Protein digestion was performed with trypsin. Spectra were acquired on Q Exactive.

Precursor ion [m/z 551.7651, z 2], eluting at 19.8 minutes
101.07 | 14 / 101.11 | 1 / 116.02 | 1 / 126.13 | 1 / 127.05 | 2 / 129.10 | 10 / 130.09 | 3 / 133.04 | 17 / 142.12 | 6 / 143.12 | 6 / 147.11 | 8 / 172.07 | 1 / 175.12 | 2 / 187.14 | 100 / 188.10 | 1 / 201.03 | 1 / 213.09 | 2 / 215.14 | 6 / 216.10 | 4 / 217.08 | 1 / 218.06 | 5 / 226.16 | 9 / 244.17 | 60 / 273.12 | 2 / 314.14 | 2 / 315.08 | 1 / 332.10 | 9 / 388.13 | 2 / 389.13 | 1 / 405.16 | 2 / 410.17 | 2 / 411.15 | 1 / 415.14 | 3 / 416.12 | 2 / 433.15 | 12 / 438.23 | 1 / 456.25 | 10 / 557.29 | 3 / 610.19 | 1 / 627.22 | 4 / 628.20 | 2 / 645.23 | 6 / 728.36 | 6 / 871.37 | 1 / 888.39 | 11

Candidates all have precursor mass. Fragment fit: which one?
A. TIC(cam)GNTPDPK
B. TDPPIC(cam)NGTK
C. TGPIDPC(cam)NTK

TIC(cam)GNTPDPK, option A. Tally of matched b and y ions: 7 for A, 2 for B and 1 for C.

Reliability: firm, 99%
Identified fragments:
  101.11 imm(K)
  129.10 y1-18
  130.09 y1-17
  133.04 imm(C(cam))
  147.11 y1
  172.07 internal-GN
  187.14 a2
  188.10 internal-NT-28
  213.09 internal-PD
  215.14 b2
  216.10 internal-NT
  218.06 internal-C(cam)G
  226.16 y2-18
  244.17 y2
  273.12 internal-GNT
  314.14 internal-TPD
  332.10 internal-C(cam)GN
  433.15 internal-C(cam)GNT
  438.23 y4-18
  456.25 y4
  557.29 y5
  728.36 y7
  871.37 y8-17
  888.39 y8